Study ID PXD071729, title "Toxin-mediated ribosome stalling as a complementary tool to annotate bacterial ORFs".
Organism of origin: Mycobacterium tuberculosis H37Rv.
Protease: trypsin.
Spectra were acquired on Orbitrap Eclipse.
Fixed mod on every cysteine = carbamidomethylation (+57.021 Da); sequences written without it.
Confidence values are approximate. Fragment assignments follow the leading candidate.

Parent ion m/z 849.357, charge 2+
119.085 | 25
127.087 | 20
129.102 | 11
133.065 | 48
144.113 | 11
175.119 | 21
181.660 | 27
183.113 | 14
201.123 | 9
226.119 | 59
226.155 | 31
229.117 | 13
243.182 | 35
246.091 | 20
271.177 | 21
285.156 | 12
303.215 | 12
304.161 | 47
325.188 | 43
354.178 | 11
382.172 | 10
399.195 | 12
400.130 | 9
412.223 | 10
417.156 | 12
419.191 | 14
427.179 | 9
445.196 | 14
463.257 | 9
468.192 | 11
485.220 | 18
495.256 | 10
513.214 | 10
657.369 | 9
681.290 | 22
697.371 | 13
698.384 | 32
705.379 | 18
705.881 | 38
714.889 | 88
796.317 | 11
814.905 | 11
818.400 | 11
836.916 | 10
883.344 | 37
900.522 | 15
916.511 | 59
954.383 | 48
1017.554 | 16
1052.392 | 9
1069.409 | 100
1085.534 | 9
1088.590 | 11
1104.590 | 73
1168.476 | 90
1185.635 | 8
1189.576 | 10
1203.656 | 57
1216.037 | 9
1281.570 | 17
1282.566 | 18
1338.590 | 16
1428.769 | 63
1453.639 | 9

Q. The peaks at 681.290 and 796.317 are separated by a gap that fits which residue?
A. The separation is 115.027, consistent with aspartate (D) at residue mass 115.027.

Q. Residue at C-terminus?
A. Arginine, R.

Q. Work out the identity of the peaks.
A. [(175.119, "y(1)+"), (304.161, "y(2)+"), (419.191, "y(3)+"), (681.290, "y(5)+"), (796.317, "y(6)+"), (883.344, "y(7)+"), (954.383, "y(8)+"), (1069.409, "y(9)+"), (1168.476, "y(10)+"), (1281.570, "y(11)+"), (1338.590, "y(12)+"), (246.091, "b(2)+"), (417.156, "b(4)+"), (1052.392, "y(9)-NH3+"), (400.130, "b(4)-NH3+"), (513.214, "b(5)-NH3+"), (285.156, "int. NGL"), (1282.566, "y(11)+ isotope")]

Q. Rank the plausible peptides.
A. MNNGLVDASDFDDER (99%)

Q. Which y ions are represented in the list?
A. y1, y2, y3, y5, y6, y7, y8, y9, y10, y11 and y12.

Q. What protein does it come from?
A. Phosphotransferase (J8J21_22660, A0ABD4QAR3), residues 23 to 37.

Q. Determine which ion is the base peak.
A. m/z 1069.409, ion y(9)+, the last 9 residues (DASDFDDER), charge 1+.